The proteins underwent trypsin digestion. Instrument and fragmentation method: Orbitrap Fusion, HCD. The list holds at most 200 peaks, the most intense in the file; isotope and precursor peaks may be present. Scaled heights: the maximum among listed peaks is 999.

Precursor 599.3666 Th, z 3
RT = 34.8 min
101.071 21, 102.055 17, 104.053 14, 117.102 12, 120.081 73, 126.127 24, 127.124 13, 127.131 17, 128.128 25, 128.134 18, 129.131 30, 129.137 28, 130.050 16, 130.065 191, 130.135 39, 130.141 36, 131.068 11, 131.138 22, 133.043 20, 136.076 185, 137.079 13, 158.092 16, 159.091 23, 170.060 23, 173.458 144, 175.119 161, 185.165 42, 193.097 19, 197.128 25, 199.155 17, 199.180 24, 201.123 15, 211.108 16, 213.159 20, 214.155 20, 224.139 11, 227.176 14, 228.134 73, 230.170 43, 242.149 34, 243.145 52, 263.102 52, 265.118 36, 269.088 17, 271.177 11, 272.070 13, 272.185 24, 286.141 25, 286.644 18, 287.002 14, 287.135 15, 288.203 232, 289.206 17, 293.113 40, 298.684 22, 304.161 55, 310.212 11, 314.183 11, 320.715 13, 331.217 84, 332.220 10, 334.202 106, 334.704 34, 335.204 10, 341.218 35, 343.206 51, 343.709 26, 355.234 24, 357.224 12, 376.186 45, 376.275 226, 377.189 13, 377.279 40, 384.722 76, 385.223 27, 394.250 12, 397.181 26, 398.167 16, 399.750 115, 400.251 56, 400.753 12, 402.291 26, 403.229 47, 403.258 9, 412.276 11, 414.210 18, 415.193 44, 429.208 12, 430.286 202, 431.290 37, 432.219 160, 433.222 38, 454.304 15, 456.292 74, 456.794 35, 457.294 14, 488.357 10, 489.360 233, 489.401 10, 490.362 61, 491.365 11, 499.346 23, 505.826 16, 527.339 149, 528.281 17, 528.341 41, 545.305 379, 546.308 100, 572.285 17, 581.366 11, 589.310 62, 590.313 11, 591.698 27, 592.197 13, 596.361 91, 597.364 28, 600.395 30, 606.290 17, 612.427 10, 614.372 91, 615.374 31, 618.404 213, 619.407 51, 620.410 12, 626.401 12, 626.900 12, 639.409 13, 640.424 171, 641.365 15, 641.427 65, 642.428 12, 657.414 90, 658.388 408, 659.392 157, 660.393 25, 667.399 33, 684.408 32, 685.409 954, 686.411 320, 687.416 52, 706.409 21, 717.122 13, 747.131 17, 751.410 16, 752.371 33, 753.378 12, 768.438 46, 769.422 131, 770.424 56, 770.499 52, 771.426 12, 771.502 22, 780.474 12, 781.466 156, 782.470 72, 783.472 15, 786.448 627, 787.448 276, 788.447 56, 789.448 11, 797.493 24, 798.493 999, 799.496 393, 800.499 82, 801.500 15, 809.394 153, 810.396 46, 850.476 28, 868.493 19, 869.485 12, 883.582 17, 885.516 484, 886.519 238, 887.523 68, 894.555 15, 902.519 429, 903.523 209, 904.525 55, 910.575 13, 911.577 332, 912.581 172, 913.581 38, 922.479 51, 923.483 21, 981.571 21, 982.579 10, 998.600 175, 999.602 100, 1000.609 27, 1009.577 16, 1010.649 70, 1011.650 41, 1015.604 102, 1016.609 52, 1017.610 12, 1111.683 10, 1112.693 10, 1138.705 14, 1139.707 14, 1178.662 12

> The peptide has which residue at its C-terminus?
The residue is arginine (R).

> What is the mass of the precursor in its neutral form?
1795.078 Da; that is (m/z − 1.00728) times 3.

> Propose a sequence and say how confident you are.
[TMT6plex]-TVPSALLVQLIQER (confident)

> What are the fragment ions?
m/z 101.071: imm. Q
m/z 102.055: imm. E
m/z 126.127: tag reporter
m/z 127.124: tag reporter
m/z 127.131: tag reporter
m/z 128.128: tag reporter
m/z 128.134: tag reporter
m/z 129.131: tag reporter
m/z 129.137: tag reporter
m/z 130.135: tag reporter
m/z 130.141: tag reporter
m/z 131.138: tag reporter
m/z 158.092: y1-NH3
m/z 175.119: y1
m/z 185.165: int. LV-CO
m/z 197.128: int. VP
m/z 199.180: int. LL-CO
m/z 213.159: int. LV
m/z 214.155: int. QL-CO
m/z 227.176: int. LL
m/z 228.134: int. VQ
m/z 230.170: tag ion
m/z 242.149: int. QL
m/z 287.135: y2-NH3
m/z 304.161: y2
m/z 331.217: b1
m/z 332.220: b1 iso1
m/z 341.218: int. LVQ
m/z 355.234: int. QLI
m/z 384.722: y6-H2O++
m/z 385.223: y6-H2O++ iso1
m/z 402.291: a2
m/z 412.276: b2-H2O
m/z 414.210: y3-H2O
m/z 415.193: y3-NH3
m/z 430.286: b2
m/z 431.290: b2 iso1
m/z 432.219: y3
m/z 433.222: y3 iso1
m/z 454.304: int. LLVQ
m/z 499.346: a3
m/z 527.339: b3
m/z 528.281: y4-NH3
m/z 528.341: b3 iso1
m/z 545.305: y4
m/z 546.308: y4 iso1
m/z 581.366: int. PSALLV
m/z 596.361: b4-H2O
m/z 597.364: b4-H2O iso1
m/z 614.372: b4
m/z 615.374: b4 iso1
m/z 641.365: y5-NH3
m/z 657.414: a5
m/z 658.388: y5
m/z 659.392: y5 iso1
m/z 660.393: y5 iso2
m/z 667.399: b5-H2O
m/z 685.409: b5
m/z 686.411: b5 iso1
m/z 687.416: b5 iso2
m/z 768.438: y6-H2O
m/z 769.422: y6-NH3
m/z 770.424: y6-NH3 iso1
m/z 770.499: a6
m/z 771.426: y6-NH3 iso2
m/z 771.502: a6 iso1
m/z 780.474: b6-H2O
m/z 786.448: y6
m/z 787.448: y6 iso1
m/z 788.447: y6 iso2
m/z 789.448: y6 iso3
m/z 798.493: b6
m/z 799.496: b6 iso1
m/z 800.499: b6 iso2
m/z 801.500: b6 iso3
m/z 868.493: y7-NH3
m/z 883.582: a7
m/z 885.516: y7
m/z 886.519: y7 iso1
m/z 887.523: y7 iso2
m/z 911.577: b7
m/z 912.581: b7 iso1
m/z 913.581: b7 iso2
m/z 981.571: y8-NH3
m/z 982.579: y8-NH3 iso1
m/z 998.600: y8
m/z 999.602: y8 iso1
m/z 1000.609: y8 iso2
m/z 1010.649: b8
m/z 1011.650: b8 iso1
m/z 1111.683: y9
m/z 1112.693: y9 iso1
m/z 1138.705: b9
m/z 1139.707: b9 iso1
Probably mixed in: [TMT6plex]-TPVLFDIYEIK[TMT6plex], charge 3, m/z 599.36; its peaks: y1 376.275, y2 489.360, y3 618.404, b4 640.424, y4 781.466, y5 894.555, b6 902.519, y6 1009.577, b7 1015.604, b8 1178.662